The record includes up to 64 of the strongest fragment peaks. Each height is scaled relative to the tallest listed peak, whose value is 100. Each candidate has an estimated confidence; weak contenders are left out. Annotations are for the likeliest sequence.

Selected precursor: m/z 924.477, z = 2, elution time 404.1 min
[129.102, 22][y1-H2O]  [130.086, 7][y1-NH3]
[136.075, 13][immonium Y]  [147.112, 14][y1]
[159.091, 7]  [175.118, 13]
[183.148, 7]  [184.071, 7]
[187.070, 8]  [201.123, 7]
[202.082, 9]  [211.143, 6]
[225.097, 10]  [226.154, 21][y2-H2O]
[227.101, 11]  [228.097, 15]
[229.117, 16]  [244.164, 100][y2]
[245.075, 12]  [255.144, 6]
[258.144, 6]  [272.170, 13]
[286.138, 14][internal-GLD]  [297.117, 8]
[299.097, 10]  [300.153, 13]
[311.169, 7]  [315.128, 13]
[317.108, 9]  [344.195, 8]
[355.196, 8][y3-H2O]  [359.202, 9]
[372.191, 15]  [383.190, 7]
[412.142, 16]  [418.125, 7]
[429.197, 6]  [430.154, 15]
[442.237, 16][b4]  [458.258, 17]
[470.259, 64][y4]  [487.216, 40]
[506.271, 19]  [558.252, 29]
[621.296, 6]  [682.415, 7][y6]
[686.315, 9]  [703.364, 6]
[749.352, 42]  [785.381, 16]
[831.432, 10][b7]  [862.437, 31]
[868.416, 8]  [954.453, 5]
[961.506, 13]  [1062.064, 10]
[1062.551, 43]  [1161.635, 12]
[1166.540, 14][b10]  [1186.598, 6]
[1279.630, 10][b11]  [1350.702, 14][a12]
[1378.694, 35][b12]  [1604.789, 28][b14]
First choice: RGLDELFGYDLVPEPK (confidence 0.90)
Elemental formula: C85H130N20O26; Theoretical neutral mass: 1846.9465 Da; Explained intensity: 39%; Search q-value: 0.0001; Precursor neutral mass: 1846.939 Da

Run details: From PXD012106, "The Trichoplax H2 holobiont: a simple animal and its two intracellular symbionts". Sample source (organism): Trichoplax sp. H2. Conditions of this sample: material: whole animals. Digestion was done with trypsin. Precursors were fragmented using HCD; instrument: Q Exactive.